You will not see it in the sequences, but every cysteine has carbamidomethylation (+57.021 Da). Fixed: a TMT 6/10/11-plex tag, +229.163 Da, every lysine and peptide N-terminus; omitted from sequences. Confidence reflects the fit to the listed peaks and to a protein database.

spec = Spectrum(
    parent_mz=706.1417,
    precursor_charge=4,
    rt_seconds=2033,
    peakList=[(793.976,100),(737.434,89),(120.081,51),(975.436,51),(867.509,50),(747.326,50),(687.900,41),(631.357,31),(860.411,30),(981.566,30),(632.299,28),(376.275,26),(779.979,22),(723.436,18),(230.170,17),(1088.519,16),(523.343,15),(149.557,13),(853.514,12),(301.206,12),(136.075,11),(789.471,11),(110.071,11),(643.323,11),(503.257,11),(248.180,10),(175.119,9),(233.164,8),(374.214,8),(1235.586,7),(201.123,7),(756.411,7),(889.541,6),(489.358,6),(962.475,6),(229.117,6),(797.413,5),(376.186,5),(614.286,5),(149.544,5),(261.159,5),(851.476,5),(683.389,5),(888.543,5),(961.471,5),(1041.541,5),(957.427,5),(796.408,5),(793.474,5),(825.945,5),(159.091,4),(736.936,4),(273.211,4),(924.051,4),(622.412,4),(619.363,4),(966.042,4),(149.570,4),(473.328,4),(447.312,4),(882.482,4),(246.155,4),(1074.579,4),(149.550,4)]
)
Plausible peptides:
* APEVGLPRPDLVLFLDLDEEQAR, fairly high, 90%
Mods: only the fixed ones
Elemental formula: C124[13C]4H206N31[15N]O39
Calculated monoisotopic mass: 2820.5224 Da
Share of listed intensity explained: 71%
Bonds covered: 15 of 22
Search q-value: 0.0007
Protein's organism: Chaetomium thermophilum
Measured neutral mass: 2820.538 Da
Order taken from the database: P2-G5, L6-D10
Matched peaks: {"imm F": 120.081, "y(1)": 175.119, "internal-EV-CO": 201.123, "internal-EV": 229.117, "intact tag": 230.170, "internal-LF-CO": 233.164, "y(2)": 246.155, "internal-LF": 261.159, "a(1)": 273.211, "b(1)": 301.206, "y(3)": 374.214, "internal-FLD": 376.186, "y(4)": 503.257, "y(5)-H2O": 614.286, "b(10)^2": 631.357, "y(5)": 632.299, "b(5)": 683.389, "b(11)^2": 687.900, "b(12)^2": 737.434, "y(6)": 747.326, "b(13)^2": 793.976, "y(7)": 860.411, "b(14)^2": 867.509, "b(15)^2": 924.051, "y(8)-H2O": 957.427, "y(8)": 975.436, "b(16)^2": 981.566, "y(9)": 1088.519, "y(10)": 1235.586}
Probable second peptide in the scan: LFELGVPFKEDTPTYVFK (4+), giving y(1) 376.275, y(2) 523.343, b(3) 619.363, y(3) 622.412, b(5) 789.471, b(6) 888.543

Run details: The analysed material came from Thermochaetoides thermophila. Sample conditions: strain: CGMCC 3.17990; material: mycelium; medium: CCM medium; time: 3 days growth; temperature: 30, 50 and 55 °C mixed in one TMT set; fraction: 16. The digestion used trypsin. How were the spectra acquired? On Q Exactive Plus, using HCD.